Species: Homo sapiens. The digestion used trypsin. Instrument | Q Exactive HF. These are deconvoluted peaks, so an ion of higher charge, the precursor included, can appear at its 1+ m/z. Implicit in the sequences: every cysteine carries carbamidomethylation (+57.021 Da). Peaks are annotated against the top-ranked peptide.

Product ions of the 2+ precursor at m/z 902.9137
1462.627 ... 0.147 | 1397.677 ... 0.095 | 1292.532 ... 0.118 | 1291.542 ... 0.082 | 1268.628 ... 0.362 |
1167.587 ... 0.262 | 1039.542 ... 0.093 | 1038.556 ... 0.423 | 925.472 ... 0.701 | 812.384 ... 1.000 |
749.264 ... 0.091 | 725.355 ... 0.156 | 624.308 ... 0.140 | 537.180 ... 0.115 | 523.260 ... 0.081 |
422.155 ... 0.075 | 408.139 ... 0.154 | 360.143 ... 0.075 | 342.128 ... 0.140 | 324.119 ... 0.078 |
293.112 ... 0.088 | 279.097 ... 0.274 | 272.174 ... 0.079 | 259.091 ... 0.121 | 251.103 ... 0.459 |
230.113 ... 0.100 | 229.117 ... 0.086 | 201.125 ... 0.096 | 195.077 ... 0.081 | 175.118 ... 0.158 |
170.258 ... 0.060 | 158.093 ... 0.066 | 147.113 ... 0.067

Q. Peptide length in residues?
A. 15 residues in total.

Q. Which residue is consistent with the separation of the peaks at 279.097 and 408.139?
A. The gap equals 129.042 and corresponds to glutamate (E), which has a residue mass of 129.043.

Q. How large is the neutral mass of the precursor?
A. A neutral mass of 1803.813 Da follows from (m/z − 1.00728) × 2.

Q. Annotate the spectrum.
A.
175.12 → y1+ +R
523.26 → y4+ +ANY
624.31 → y5+ +T
725.36 → y6+ +T
812.38 → y7+ +S
925.47 → y8+ +I
1038.56 → y9+ +L
1167.59 → y10+ +E
1397.68 → y12+ +ET
279.10 → b2+ +DY
408.14 → b3+ +E
537.18 → b4+ +E
158.09 → y1-NH3+
749.26 → b6-H2O+
251.10 → a2+
259.09 → internal EE
293.11 → internal YE
422.16 → internal YEE

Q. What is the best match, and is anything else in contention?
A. DYEETELISTTANYR (very high)